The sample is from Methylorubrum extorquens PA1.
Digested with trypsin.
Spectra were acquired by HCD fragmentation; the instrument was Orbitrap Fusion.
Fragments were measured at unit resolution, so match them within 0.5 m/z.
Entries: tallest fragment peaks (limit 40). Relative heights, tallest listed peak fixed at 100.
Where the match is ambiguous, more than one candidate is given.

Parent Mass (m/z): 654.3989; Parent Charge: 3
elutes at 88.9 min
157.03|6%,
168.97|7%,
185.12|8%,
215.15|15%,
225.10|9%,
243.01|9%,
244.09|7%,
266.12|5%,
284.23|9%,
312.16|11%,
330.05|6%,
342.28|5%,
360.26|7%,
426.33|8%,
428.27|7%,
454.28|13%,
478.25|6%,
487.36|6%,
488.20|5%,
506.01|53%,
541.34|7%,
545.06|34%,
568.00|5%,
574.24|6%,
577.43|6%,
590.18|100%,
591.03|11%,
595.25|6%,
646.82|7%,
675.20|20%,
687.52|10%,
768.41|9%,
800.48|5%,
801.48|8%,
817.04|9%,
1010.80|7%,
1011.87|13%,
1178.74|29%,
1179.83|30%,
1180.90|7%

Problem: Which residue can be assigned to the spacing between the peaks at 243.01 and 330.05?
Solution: The gap comes to 87.04. The residue that fits is serine (S), residue mass 87.03.

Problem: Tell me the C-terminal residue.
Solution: It is arginine (R).

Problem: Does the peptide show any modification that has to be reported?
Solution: Nope.

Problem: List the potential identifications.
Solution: ELSPSVGIPAPILSIALKR (near certain, 99%)

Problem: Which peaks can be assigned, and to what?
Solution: [(157.03, "y_1-H2O"), (215.15, "a_2"), (225.10, "b_2-H2O"), (243.01, "b_2"), (312.16, "b_3-H2O"), (330.05, "b_3"), (487.36, "y_4"), (506.01, "y_9 2+"), (541.34, "y_10 2+"), (545.06, "y_16 3+"), (590.18, "y_11 2+"), (595.25, "b_6-H2O"), (646.82, "y_12 2+"), (675.20, "y_13 2+"), (687.52, "y_6"), (768.41, "y_15 2+"), (800.48, "y_7"), (1010.80, "y_9"), (1178.74, "y_11")]

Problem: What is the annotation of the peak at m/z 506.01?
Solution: m/z 506.01 is due to y_9 2+, that is, the last 9 residues (PILSIALKR), charge 2+.